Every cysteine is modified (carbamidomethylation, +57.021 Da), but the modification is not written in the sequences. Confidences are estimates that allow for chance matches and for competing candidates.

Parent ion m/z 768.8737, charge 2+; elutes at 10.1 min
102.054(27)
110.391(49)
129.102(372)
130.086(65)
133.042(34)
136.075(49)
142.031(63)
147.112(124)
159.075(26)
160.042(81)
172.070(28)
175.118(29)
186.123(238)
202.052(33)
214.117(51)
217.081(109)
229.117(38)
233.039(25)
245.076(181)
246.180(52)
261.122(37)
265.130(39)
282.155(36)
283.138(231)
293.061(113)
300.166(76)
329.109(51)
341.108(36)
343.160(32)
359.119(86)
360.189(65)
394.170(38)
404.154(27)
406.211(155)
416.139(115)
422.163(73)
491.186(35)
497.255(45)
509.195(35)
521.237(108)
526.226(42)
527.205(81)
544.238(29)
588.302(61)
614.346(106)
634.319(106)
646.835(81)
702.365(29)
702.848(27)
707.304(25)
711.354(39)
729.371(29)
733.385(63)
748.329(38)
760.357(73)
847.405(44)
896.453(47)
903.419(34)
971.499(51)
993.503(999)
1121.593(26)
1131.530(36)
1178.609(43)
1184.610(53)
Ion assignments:
m/z 102.054: imm. E
m/z 129.102: y1-H2O
m/z 130.086: y1-NH3
m/z 133.042: imm. C(cam)
m/z 136.075: imm. Y
m/z 147.112: y1
m/z 172.070: internal NG
m/z 186.123: internal GK
m/z 217.081: a2
m/z 229.117: internal LD
m/z 245.076: b2
m/z 246.180: y2
m/z 261.122: internal PY
m/z 300.166: internal NGK
m/z 341.108: b3-H2O
m/z 359.119: b3
m/z 360.189: internal PYV
m/z 394.170: b7-NH3^2+
m/z 406.211: y3
m/z 416.139: b4
m/z 497.255: y8^2+
m/z 521.237: y4
m/z 526.226: b5-H2O
m/z 527.205: b5-NH3
m/z 544.238: b5
m/z 588.302: internal PYVLD
m/z 634.319: y5
m/z 646.835: y11^2+
m/z 702.848: y12-NH3^2+
m/z 711.354: y12^2+
m/z 733.385: y6
m/z 748.329: internal PYVLDC
m/z 760.357: p-NH3^2+
m/z 896.453: y7
m/z 903.419: b8
m/z 993.503: y8
m/z 1121.593: y9
m/z 1131.530: b10
m/z 1178.609: y10
Likeliest peptide: DENGKPYVLDCVK
Confidence: confident
Alternatives: -
Modifications: only the fixed ones
Monoisotopic mass: 1535.7290 Da
Error: +2.5 ppm
Explained intensity: 74%
Cleavages seen: 12 of 12
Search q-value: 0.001
Taxon: Dictyostelium discoideum

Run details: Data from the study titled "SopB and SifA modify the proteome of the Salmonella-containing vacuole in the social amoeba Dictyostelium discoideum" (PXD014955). Organisms in this study: Dictyostelium discoideum and Salmonella enterica subsp. enterica serovar Typhimurium str. 14028S. The sample: fraction: gel slice 6. Enzyme: trypsin. Spectra were recorded on Q Exactive using HCD fragmentation.